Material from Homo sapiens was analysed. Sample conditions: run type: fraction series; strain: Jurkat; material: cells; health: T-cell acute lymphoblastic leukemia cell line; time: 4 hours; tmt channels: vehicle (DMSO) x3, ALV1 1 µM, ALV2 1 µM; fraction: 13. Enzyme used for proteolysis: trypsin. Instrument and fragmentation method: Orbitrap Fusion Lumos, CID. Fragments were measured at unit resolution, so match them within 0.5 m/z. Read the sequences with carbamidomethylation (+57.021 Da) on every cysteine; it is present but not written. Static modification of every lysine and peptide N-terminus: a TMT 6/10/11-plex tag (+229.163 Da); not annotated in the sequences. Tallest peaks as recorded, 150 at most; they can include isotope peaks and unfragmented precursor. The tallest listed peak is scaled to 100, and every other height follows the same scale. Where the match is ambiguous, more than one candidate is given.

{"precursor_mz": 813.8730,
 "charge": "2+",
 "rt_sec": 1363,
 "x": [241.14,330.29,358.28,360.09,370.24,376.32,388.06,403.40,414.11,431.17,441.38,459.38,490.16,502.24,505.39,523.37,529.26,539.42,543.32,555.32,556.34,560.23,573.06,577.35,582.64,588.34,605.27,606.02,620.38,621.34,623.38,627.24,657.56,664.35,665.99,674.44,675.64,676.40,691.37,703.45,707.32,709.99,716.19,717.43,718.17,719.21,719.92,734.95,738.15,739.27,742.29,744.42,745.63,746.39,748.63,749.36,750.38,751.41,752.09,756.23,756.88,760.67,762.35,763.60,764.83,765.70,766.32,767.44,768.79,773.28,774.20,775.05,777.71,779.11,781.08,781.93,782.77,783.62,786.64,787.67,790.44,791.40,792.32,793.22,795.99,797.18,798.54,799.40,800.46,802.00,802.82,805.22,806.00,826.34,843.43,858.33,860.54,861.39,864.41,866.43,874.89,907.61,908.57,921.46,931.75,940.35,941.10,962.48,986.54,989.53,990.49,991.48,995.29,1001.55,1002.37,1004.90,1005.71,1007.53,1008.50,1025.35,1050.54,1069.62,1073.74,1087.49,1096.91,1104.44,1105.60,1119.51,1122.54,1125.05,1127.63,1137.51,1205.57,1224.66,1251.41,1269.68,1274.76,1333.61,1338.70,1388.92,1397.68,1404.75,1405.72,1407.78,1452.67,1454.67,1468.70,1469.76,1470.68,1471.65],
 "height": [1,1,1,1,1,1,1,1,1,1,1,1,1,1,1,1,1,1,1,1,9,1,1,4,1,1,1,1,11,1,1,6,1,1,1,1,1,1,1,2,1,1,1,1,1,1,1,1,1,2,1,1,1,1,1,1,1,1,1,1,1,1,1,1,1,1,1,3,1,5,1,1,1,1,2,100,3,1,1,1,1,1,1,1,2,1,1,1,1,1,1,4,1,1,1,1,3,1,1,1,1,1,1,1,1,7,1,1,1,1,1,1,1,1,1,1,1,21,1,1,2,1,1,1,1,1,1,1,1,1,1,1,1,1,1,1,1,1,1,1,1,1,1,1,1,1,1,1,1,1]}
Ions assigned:
m/z 577.35: y5
m/z 860.54: y8
m/z 1007.53: y9
m/z 620.38: b3
m/z 767.44: b4
m/z 1050.54: b7
m/z 805.22: parent-H2O^2
m/z 621.34: b3 isotope
m/z 861.39: y8 isotope
m/z 1008.50: y9 isotope
Peptide: QM[+15.9949]DFPGESSNNR (highly likely, 90%)
Modifications: oxidation on M2
Intensity explained: 21%
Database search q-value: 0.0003
Source protein: Zinc finger protein 638 (ZNF638, Q14966)
Protein positions: 271-282